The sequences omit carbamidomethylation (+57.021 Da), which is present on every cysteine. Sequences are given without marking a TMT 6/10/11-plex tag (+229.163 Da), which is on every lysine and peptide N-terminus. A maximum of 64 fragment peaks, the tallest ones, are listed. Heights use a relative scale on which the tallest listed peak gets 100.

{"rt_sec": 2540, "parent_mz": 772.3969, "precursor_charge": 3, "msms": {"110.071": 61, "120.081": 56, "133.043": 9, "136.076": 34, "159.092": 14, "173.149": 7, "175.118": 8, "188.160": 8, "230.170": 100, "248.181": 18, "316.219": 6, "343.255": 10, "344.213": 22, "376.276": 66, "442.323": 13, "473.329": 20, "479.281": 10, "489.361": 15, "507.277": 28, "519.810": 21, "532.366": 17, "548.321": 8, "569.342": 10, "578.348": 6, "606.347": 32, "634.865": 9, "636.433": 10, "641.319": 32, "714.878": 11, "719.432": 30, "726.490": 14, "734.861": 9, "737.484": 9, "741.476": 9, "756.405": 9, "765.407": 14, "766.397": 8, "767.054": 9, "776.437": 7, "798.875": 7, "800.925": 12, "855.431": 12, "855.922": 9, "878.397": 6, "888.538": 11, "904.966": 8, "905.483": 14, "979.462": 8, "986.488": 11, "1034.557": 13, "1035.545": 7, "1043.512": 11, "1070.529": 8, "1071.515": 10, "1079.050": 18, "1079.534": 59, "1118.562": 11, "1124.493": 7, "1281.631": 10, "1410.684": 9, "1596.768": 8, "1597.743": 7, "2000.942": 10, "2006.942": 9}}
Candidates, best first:
  NYVLWEYGGYASEGVK and a sodium ion in place of a proton (+21.982 Da), position not fixed by the fragments (0.90)
Protein: Spondin-1 (SPON1, Q9HCB6); Location: 242-257; Protein's organism: Homo sapiens; Observed mass: 2314.169 Da
Matched peaks: y1 +K = 376.276, y3 +GV = 532.366, y9 = 1118.562, y10 +Y = 1281.631, y10++ = 641.319, y11 +E = 1410.684, y12 +W = 1596.768, y12++ = 798.875, y13++ +L = 855.431, y14++ +V = 904.966, y15++ +Y = 986.488, b1 +N = 344.213, b2 +Y = 507.277, b3 +V = 606.347, b4 +L = 719.432, b6 +WE = 1034.557, a1 = 316.219, a2 = 479.281, a3 = 578.348, p-H2O+++ = 766.397, immonium Y = 136.076, immonium W = 159.092, cleaved tag = 230.170

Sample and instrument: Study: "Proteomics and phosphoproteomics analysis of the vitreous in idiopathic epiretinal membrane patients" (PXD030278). Biological source: Homo sapiens. Protein digestion was performed with trypsin. Note that the data were acquired on Orbitrap Exploris 480 with HCD fragmentation.